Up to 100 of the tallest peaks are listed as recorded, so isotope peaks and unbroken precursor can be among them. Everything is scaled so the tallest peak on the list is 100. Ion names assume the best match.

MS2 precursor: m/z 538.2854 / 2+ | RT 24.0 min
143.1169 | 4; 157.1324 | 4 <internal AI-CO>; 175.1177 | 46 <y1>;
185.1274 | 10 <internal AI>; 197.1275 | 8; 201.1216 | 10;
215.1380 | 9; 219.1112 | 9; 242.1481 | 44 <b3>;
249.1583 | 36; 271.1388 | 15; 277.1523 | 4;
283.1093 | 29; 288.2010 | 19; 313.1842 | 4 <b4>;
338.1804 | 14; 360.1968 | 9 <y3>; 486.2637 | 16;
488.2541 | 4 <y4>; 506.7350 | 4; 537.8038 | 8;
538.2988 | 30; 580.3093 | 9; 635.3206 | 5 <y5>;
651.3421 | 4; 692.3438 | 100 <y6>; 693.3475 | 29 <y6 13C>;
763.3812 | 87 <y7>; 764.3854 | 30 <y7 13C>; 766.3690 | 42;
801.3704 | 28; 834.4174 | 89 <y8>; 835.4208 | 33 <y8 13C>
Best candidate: GAIAAGFQGQR
Confidence in the match: probable, 90%
Could also be: GALAAGFQGQR (outside chance, 5%)
The sequence fits with Ile and with Leu.
Mods: none | Chemical formula: C46H74N16O14 | Precursor mass error: -0.7 ppm | Bonds covered: 7 of 10 | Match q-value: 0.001 | Measured neutral mass: 1074.556 Da

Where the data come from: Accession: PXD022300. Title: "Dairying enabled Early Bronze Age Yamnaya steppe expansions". The peptides result from digestion with trypsin. The spectra were recorded on Q Exactive HF.